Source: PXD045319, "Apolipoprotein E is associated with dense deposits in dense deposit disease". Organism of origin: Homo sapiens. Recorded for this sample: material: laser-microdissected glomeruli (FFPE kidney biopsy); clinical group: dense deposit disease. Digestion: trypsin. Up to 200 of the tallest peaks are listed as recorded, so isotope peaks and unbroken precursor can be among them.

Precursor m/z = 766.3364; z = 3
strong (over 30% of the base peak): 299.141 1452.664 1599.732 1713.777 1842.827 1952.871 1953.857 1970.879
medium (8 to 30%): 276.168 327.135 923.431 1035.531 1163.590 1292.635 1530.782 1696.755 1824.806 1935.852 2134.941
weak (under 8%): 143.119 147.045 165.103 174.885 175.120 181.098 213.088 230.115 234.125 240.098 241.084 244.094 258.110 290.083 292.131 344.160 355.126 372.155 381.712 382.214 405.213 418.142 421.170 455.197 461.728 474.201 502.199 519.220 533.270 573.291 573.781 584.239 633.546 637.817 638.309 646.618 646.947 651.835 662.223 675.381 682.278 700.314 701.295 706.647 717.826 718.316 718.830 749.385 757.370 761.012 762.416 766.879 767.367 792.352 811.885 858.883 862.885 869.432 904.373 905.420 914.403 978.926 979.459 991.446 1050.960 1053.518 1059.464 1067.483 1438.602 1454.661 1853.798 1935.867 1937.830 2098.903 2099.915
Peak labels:
175.120  y1
276.168  y2
405.213  y3
533.270  y4
675.381  y5
762.416  y6
381.712  y6++
461.728  y7++
1035.531  y8
1163.590  y9
1292.635  y10
1452.664  y11
1599.732  y12
1713.777  y13
1842.827  y14
1970.879  y15
1067.483  y16++
327.135  b2
455.197  b3
584.239  b4
905.420  y7-NH3
573.291  y9-H2O++
573.781  y9-NH3++
637.817  y10-H2O++
638.309  y10-NH3++
717.826  y11-H2O++
718.316  y11-NH3++
1696.755  y13-NH3
1824.806  y14-H2O
1952.871  y15-H2O
1953.857  y15-NH3
299.141  a2
230.115  internal QE-CO
240.098  internal QE-H2O
244.094  internal EN
258.110  internal QE
290.083  internal C(+57.02)E
292.131  internal YQ
372.155  internal QEN
418.142  internal C(+57.02)EQ
519.220  internal QENF
Candidate peptides:
  YYQENFC(+57.02)EQIC(+57.02)SK(+14.02)QETR [0.90]
Formula: C97H145N27O34S2 | Mass error: -0.7 ppm | Bond coverage: 16 of 16 | Source protein: Complement component C6 (C6, P13671) | Species: Homo sapiens | Observed mass: 2295.987 Da